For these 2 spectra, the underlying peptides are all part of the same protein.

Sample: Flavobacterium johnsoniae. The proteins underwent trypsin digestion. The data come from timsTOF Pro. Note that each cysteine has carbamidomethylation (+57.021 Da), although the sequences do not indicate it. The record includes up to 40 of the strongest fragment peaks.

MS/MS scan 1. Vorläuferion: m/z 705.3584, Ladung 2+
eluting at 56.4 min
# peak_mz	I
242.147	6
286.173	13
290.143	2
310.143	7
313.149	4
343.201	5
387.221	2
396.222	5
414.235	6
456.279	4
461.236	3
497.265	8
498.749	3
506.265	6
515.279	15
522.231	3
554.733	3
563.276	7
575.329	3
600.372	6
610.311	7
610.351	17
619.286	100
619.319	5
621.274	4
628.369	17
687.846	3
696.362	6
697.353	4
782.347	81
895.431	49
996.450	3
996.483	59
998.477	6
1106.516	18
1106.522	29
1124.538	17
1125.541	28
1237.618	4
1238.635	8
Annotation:
* 290.143 = y2 +DR
* 522.231 = y4 +MT
* 619.286 = y5 +P
* 782.347 = y6 +Y
* 895.431 = y7 +L
* 996.483 = y8 +T
* 498.749 = y8²⁺
* 1124.538 = y9 +Q
* 1237.618 = y10 +I
* 619.319 = y10²⁺
* 286.173 = b3 +TAI
* 414.235 = b4 +Q
* 515.279 = b5 +T
* 628.369 = b6 +L
* 1106.522 = y9-H2O
* 610.311 = y10-H2O²⁺
* 396.222 = b4-H2O
* 497.265 = b5-H2O
* 610.351 = b6-H2O
* 600.372 = a6
* 696.362 = precursor-H2O²⁺
* 242.147 = IQ internal
* 456.279 = IQTL internal
Suggested sequence: TAIQTLYPMTDR (99%)

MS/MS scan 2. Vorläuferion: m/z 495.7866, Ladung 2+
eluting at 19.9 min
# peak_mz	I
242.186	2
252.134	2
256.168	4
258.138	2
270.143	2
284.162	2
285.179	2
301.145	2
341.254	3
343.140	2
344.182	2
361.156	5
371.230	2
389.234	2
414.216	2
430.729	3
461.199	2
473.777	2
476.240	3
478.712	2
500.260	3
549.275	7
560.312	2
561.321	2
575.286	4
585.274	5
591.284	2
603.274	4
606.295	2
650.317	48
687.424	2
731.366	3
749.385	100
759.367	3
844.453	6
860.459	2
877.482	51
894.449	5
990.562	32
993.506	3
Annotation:
* 389.234 = y3 +LEK
* 549.275 = y4 +C
* 650.317 = y5 +T
* 749.385 = y6 +V
* 877.482 = y7 +K
* 242.186 = b2 +IK
* 341.254 = b3 +V
* 844.453 = b7
* 371.230 = y3-H2O
* 731.366 = y6-H2O
* 860.459 = y7-NH3
* 430.729 = y7-NH3²⁺
* 414.216 = b7-NH3²⁺
* 990.562 = precursor
* 343.140 = VTC-H2O internal
* 361.156 = VTC internal
Suggested sequence: IKVTCLEK (99%)

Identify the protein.
YaiO beta-barrel domain-containing protein (Fjoh_3923, A5FCY8).

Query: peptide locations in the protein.
TAIQTLYPMTDR (76-87), IKVTCLEK (131-138).

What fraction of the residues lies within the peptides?
20 of 404 amino acid residues (5%).